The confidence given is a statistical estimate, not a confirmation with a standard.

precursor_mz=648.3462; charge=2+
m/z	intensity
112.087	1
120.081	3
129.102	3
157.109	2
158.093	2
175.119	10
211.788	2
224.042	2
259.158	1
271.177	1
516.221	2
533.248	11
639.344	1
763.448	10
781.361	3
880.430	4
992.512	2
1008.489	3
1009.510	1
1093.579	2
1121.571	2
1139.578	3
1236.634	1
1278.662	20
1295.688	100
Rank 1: RFNDTFVQIR (prob. 0.99)
Modified residues: none
Theoretical neutral mass: 1294.6782 Da
Precursor error: -0.3 ppm
Matched intensity: 84%
Cleavages seen: 7 of 9
Protein: Chromosome partition protein Smc (smc, P51834)
Residues: 1032-1041
Taxon: Bacillus subtilis
Stretches of unproven order: N3-D4, T5-F6
Matched peaks: 112.087 is imm R-NH3; 120.081 is imm F; 157.109 is y1-H2O; 158.093 is y1-NH3; 175.119 is y1; 271.177 is y2-NH3; 516.221 is b4-NH3; 533.248 is b4; 639.344 is prec-H2O 2+; 763.448 is y6; 781.361 is b6; 880.430 is b7; 992.512 is y8; 1008.489 is b8; 1093.579 is a9; 1121.571 is b9; 1139.578 is y9; 1295.688 is prec

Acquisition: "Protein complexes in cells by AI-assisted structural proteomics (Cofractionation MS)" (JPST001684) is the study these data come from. Taxonomy: Bacillus subtilis subsp. subtilis str. 168. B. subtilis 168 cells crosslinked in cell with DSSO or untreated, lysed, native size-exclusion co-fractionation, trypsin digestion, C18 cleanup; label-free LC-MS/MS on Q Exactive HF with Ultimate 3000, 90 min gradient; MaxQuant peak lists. Conditions of this sample: strain: 168. Digestion enzyme: trypsin.